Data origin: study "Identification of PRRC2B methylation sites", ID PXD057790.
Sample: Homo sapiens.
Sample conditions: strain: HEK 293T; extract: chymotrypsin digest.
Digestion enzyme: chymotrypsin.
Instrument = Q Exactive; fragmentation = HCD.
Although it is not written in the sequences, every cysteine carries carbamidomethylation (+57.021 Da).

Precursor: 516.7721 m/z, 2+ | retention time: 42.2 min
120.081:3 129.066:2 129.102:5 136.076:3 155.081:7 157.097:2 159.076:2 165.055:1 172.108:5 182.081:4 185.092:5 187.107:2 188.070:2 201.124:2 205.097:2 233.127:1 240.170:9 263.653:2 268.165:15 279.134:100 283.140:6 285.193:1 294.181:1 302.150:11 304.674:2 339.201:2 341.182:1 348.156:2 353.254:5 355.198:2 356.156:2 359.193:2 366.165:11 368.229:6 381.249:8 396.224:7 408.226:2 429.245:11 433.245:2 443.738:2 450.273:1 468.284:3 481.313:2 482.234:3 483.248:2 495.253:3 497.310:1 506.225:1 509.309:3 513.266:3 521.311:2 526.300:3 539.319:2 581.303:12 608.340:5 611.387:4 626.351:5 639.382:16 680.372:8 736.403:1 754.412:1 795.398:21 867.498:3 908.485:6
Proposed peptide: GAPGIISASPY 70%; or PGIISASPYAG 25%
Another sequence also explains some of the peaks.
Interpreted peaks (top candidate):
182.081 → y1+
279.134 → y2+
366.165 → y3+
129.066 → b2+
283.140 → b4+
396.224 → b5+
509.309 → b6+
754.412 → b9+
348.156 → y3-H2O+
506.225 → y5-H2O+
736.403 → b9-H2O+
368.229 → a5+
481.313 → a6+
268.165 → int PGI
339.201 → int APGI
359.193 → int ISAS
381.249 → int PGII
468.284 → int PGIIS
539.319 → int PGIISA
136.076 → Y immonium